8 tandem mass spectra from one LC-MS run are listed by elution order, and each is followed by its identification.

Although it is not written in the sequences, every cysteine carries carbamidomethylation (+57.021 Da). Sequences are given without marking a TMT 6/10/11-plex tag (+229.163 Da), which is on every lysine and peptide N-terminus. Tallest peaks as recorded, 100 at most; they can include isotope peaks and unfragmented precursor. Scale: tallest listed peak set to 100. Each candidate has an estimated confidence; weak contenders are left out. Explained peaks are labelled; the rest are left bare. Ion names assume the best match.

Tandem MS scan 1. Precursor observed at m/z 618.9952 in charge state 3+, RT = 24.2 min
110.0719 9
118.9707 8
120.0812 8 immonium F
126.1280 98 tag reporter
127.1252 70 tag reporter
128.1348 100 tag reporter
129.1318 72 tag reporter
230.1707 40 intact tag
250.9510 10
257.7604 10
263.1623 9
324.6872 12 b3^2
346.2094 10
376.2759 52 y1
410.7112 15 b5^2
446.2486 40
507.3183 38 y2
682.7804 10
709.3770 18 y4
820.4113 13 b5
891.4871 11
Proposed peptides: {"RFDDGVVQSDMK": "strong"}
PTMs: only the fixed ones | Precursor error: -4.0 ppm | Order not shown by the fragments: R1-D3, D4-G5, V6-Q8, S9-D10

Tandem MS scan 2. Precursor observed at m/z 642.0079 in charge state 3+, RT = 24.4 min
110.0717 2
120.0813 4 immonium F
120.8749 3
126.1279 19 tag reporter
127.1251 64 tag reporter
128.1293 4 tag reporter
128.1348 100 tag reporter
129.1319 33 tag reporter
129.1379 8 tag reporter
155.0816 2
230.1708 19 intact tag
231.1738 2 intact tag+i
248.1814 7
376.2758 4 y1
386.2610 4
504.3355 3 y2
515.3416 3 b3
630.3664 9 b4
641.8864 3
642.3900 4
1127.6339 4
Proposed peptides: {"LTADFREDQDQK": "strong"}
PTMs: only the fixed ones | Precursor error: -4.4 ppm | Order not shown by the fragments: L1-A3, F5-D10

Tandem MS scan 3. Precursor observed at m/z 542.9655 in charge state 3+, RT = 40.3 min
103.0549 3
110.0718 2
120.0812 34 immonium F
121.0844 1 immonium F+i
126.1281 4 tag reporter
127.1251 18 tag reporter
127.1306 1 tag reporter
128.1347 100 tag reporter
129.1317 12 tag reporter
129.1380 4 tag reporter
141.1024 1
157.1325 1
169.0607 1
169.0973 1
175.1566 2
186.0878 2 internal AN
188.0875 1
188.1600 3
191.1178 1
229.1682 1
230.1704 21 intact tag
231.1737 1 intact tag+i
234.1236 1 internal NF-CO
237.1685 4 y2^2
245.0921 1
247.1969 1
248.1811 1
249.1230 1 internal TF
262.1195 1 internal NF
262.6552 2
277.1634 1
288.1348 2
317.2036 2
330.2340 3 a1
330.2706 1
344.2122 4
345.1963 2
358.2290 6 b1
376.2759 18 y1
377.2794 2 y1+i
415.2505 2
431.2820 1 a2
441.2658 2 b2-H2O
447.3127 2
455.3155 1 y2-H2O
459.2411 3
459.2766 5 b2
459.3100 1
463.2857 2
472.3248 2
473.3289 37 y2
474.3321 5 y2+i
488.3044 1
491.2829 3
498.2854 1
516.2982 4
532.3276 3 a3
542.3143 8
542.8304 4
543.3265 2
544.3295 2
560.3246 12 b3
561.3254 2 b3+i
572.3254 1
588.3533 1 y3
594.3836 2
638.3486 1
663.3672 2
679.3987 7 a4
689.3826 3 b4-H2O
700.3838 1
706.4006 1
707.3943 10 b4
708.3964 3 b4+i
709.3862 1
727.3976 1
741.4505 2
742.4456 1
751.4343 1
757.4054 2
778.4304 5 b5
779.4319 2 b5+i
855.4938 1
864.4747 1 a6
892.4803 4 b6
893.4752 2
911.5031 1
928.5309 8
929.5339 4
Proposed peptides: {"QTTFANFDPK": "very strong"}
PTMs: only the fixed ones | Precursor error: -4.4 ppm | Order not shown by the fragments: none

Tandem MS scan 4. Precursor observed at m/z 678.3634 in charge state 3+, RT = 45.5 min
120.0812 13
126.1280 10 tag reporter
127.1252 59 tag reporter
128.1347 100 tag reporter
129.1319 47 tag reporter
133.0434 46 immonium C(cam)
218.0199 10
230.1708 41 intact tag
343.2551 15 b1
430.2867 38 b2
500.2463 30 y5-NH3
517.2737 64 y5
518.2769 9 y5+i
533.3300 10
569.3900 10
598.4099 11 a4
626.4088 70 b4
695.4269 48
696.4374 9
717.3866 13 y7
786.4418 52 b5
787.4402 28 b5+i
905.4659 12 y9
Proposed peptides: {"ISPVCLAASSTSIPSGTR": "strong"}
PTMs: only the fixed ones | Precursor error: -7.0 ppm | Order not shown by the fragments: P3-V4, L6-S9, S10-T11, S12-I13, P14-R18

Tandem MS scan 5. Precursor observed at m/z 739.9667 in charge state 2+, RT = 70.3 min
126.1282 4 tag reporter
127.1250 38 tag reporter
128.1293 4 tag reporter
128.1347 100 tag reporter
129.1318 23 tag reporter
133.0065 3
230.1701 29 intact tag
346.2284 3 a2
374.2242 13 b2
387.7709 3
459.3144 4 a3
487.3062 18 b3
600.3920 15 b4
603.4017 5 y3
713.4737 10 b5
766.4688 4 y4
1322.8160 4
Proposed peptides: {"GSLIIYLNK": "very strong"}
PTMs: only the fixed ones | Precursor error: -5.8 ppm | Order not shown by the fragments: G1-S2, L7-K9

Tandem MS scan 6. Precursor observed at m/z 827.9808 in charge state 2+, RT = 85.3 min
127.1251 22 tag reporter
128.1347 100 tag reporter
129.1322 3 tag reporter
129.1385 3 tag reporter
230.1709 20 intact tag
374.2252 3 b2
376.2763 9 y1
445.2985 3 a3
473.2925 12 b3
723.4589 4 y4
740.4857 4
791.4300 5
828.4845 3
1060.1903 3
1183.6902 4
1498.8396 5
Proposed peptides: {"SGVVSCIFSLK": "strong"}
PTMs: only the fixed ones | Precursor error: -3.6 ppm | Order not shown by the fragments: S1-G2, V4-I7, F8-L10

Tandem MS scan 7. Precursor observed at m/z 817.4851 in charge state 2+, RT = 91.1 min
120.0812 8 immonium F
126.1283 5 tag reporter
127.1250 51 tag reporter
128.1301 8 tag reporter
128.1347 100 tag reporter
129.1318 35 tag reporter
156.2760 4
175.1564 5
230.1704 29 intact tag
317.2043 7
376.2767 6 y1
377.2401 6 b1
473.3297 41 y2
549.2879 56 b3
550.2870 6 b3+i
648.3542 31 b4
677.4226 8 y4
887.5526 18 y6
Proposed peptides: {"FGDVVPLGFPK": "very strong"}
PTMs: only the fixed ones | Precursor error: -5.4 ppm | Order not shown by the fragments: G2-D3, P6-L7, G8-F9

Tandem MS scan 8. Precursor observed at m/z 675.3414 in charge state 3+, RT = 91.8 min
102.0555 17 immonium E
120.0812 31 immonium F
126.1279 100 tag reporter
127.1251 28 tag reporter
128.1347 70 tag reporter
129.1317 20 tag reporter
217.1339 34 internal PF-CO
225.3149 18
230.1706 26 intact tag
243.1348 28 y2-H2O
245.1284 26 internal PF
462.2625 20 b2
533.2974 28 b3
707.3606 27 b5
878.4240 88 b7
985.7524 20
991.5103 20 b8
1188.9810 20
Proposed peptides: {"TMASSGNLVNTPFVDEI": "strong"}
PTMs: only the fixed ones | Precursor error: -5.5 ppm | Order not shown by the fragments: T1-M2, G6-N7, V9-I17

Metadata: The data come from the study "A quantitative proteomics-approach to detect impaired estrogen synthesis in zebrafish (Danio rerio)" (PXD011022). The sample was prepared from Danio rerio. Tissue homogenized in urea/thiourea/CHAPS/TEAB; TCEP reduction, iodoacetamide alkylation, overnight trypsin digestion; TMT-6plex labelling and pooling; nanoLC gradient 5–95% acetonitrile, data-dependent acquisition on Q Exactive. Digestion was done with trypsin. Measured on Q Exactive.